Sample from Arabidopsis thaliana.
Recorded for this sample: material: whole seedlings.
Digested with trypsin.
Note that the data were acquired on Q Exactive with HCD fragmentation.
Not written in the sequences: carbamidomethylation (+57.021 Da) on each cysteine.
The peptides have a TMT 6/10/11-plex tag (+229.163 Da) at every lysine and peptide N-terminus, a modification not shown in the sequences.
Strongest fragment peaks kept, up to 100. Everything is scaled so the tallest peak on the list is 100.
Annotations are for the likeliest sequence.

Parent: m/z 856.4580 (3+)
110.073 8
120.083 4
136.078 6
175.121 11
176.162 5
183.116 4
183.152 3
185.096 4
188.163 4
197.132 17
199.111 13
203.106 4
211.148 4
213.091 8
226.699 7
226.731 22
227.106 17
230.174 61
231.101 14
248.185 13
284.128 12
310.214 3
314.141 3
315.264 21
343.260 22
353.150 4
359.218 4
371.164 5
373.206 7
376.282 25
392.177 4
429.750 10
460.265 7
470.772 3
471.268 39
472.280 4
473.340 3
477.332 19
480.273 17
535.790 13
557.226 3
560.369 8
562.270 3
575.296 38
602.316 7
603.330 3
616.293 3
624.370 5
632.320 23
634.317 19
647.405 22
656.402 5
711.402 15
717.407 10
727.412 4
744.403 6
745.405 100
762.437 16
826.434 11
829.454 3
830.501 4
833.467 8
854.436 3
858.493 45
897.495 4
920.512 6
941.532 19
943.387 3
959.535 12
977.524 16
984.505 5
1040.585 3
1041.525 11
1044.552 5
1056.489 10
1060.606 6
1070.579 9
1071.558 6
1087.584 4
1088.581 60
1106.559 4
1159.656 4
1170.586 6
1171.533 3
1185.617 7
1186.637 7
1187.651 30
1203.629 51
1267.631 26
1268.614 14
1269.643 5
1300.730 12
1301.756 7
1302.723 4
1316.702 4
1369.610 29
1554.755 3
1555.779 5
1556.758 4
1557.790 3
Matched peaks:
y1	376.28
y2	477.33
y3	624.37
y4	711.40
y5	826.43
y7	984.51
y8	1041.53
y10	1267.63
y10++	634.32
b1	359.22
b2	460.27
b3	575.30
b4	632.32
b5	745.41
b6	858.49
b7	959.54
b8	1088.58
b9	1187.65
b10	1300.73
y3-CH4SO	560.37
y4-CH4SO	647.41
y5-CH4SO	762.44
y6-CH4SO	833.47
y7-CH4SO	920.51
y8-CH4SO	977.52
y9-CH4SO	1106.56
y10-CH4SO	1203.63
y10-CH4SO++	602.32
y11-CH4SO	1316.70
b7-H2O	941.53
b8-H2O	1070.58
b8-NH3	1071.56
a5	717.41
a6	830.50
a9	1159.66
int. LP-CO	183.15
int. PE-CO	199.11
int. TE-CO	203.11
int. LP	211.15
int. TE-H2O	213.09
int. PE	227.11
int. TE	231.10
int. PEG	284.13
int. VLP	310.21
int. PEGS	371.16
int. PEGSAD	557.23
tag ion	230.17
y10 13C	1268.61
Ranking:
- ETN[Deamidated]GLITEVLPEGSADSM[Oxidation]TK | 0.99
PTMs: deamidation on N3 and oxidation on M18 | Formula: C103[13C]8H185N23[15N]2O41S | Monoisotopic mass: 2566.3090 Da | Matched intensity: 67% | Measured neutral mass: 2566.352 Da